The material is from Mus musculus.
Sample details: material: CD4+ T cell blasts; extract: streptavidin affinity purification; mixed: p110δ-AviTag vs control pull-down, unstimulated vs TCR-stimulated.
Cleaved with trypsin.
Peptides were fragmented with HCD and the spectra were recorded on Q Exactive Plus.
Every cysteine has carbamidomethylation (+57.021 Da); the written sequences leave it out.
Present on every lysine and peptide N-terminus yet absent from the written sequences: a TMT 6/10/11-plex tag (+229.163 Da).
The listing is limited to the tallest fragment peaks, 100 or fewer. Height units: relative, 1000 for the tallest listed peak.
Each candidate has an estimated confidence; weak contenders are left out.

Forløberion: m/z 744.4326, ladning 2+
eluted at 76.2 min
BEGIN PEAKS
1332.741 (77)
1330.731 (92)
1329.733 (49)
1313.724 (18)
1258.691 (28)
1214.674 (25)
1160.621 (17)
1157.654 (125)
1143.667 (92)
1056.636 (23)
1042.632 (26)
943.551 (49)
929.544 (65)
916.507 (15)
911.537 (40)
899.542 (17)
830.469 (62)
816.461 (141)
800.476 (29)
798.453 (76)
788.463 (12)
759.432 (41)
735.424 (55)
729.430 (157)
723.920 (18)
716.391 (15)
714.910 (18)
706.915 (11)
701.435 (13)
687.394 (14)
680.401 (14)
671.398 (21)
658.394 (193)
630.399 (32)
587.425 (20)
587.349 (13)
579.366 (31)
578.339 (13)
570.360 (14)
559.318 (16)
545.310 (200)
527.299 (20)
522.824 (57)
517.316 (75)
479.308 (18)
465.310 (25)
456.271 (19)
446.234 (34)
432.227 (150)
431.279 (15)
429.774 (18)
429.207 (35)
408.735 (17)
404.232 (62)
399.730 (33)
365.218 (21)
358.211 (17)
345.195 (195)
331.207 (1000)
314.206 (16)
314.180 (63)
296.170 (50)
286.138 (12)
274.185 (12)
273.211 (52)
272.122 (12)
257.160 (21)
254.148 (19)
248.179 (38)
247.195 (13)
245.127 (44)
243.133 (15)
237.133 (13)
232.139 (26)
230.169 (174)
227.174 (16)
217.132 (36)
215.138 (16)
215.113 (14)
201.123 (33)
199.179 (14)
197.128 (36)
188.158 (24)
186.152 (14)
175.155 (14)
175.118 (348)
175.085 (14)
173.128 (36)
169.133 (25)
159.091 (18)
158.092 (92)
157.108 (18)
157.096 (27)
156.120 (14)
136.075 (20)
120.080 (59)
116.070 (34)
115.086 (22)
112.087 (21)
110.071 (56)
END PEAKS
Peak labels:
y1	175.118
y2	274.185
y3	331.207
y4	446.234
y5	559.318
y7	759.432
y8	830.469
y9	943.551
y10	1056.636
y11	1143.667
b1	345.195
b2	432.227
b3	545.310
b4	658.394
b5	729.430
b6	816.461
b7	929.544
b8	1042.632
b9	1157.654
b10	1214.674
y1-18	157.108
y1-17	158.092
y2-17	257.160
y3-17	314.180
y4-17	429.207
b3-18	527.299
b6-18	798.453
b7-18	911.537
a2	404.232
a3	517.316
a4	630.399
a5	701.435
a6	788.463
p-18^2+	735.424
internal-GV	157.096
internal-SL-28	173.128
internal-LL-28	199.179
internal-SL	201.123
internal-LL	227.174
internal-DGV	272.122
internal-LDG	286.138
internal-SLL	314.206
imm R-17	112.087
cleaved tag	230.169
Proposed sequence: DSLLASLLDGVR (confidence 99%)
Mods: only the fixed ones; Elemental formula: C62[13C]4H115N16[15N]O21; Precursor mass error: -3.5 ppm; Explained intensity: 73%; Bond coverage: 11 of 11; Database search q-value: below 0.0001; Protein match: DnaJ heat shock protein family (Hsp40) member C13 (Dnajc13, D4AFX7); Location: 312-323; Observed mass: 1486.851 Da; Order not shown by the fragments: none